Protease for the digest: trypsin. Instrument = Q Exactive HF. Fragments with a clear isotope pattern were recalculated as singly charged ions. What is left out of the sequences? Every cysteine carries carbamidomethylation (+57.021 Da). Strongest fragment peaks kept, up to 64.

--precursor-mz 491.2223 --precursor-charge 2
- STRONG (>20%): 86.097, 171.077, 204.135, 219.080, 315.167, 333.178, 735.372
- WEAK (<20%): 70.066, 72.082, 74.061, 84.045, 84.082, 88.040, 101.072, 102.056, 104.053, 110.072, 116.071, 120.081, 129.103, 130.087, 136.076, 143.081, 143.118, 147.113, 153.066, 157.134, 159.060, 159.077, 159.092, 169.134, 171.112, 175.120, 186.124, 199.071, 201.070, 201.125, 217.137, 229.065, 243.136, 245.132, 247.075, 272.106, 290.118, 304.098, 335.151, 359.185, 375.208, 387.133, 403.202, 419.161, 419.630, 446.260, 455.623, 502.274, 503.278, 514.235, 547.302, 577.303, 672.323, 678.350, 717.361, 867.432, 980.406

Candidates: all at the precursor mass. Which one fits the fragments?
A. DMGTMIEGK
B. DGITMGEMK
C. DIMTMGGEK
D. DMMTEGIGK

The answer is A.

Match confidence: very strong
Labelled peaks: 219.080 [a2], 735.372 [y7], 204.135 [y2], 86.097 [imm(L/I)], 333.178 [y3], 315.167 [y3-H2O], 272.106 [MGT-H2O internal], 129.103 [y1-H2O], 104.053 [imm(M)], 247.075 [b2], 717.361 [y7-H2O], 446.260 [y4], 84.082 [imm(K-NH3)], 577.303 [y5], 290.118 [MGT internal], 147.113 [y1], 88.040 [a1], 678.350 [y6], 130.087 [y1-NH3], 403.202 [GTMI internal], 186.124 [y2-H2O], 304.098 [b3], 84.045 [imm(E-H2O)], 102.056 [imm(E)], 359.185 [y7-H2O^2], 217.137 [MI-CO internal], 74.061 [imm(T)], 159.077 [GT internal], 245.132 [MI internal], 229.065 [b2-H2O], 387.133 [b4-H2O], 243.136 [IE internal]